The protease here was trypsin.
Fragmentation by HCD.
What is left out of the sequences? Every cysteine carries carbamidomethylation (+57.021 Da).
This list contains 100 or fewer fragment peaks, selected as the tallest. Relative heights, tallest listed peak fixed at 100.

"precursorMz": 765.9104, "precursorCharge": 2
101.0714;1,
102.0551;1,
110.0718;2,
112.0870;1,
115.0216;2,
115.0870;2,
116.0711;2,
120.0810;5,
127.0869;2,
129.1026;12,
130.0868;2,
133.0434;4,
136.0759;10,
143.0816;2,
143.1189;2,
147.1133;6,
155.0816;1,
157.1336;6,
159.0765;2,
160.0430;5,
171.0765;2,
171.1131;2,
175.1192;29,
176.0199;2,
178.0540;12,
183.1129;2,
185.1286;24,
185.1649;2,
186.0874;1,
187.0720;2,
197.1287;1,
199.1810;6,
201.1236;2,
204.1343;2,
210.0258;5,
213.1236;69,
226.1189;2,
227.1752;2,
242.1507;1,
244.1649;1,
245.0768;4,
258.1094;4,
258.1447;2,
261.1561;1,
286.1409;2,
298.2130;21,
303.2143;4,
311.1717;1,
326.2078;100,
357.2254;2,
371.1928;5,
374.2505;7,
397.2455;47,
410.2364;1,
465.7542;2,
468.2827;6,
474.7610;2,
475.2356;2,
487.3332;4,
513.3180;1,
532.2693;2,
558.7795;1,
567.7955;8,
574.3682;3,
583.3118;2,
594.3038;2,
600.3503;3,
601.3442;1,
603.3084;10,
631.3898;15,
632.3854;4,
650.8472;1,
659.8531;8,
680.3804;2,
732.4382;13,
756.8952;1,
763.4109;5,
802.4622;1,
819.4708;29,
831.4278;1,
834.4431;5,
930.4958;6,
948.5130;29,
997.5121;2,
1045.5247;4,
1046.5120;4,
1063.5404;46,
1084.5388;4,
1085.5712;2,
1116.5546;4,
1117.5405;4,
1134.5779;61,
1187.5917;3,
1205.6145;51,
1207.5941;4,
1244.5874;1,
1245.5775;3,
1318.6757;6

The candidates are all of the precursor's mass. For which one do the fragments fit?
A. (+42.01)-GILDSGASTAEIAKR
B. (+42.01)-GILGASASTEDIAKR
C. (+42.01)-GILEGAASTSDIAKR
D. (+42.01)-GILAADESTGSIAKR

Answer: D, (+42.01)-GILAADESTGSIAKR. Matched b and y ions per candidate: 10 for A, 10 for B, 13 for C and 23 for D.

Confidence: secure
Explained peaks: 102.0551 [Imm-E], 112.0870 [Imm-R-NH3], 115.0870 [int AA-CO], 143.0816 [int AA], 159.0765 [int TG], 175.1192 [y1], 183.1129 [int SI-H2O], 185.1286 [a2], 187.0720 [int AD], 199.1810 [int IL-CO], 201.1236 [int SI], 213.1236 [b2], 227.1752 [int IL], 245.0768 [int DE], 258.1094 [int AAD], 258.1447 [int GSI], 298.2130 [a3], 303.2143 [y2], 326.2078 [b3], 357.2254 [y3-NH3], 371.1928 [int LAAD], 374.2505 [y3], 397.2455 [b4], 410.2364 [y8²⁺], 465.7542 [y9-H2O²⁺], 468.2827 [b5], 474.7610 [y9²⁺], 487.3332 [y4], 532.2693 [y10²⁺], 567.7955 [y11²⁺], 574.3682 [y5], 583.3118 [b6], 594.3038 [y12-H2O²⁺], 603.3084 [y12²⁺], 631.3898 [y6], 650.8472 [y13-H2O²⁺], 659.8531 [y13²⁺], 732.4382 [y7], 819.4708 [y8], 930.4958 [y9-H2O], 948.5130 [y9], 1045.5247 [y10-H2O], 1046.5120 [y10-NH3], 1063.5404 [y10], 1117.5405 [y11-NH3], 1134.5779 [y11], 1205.6145 [y12]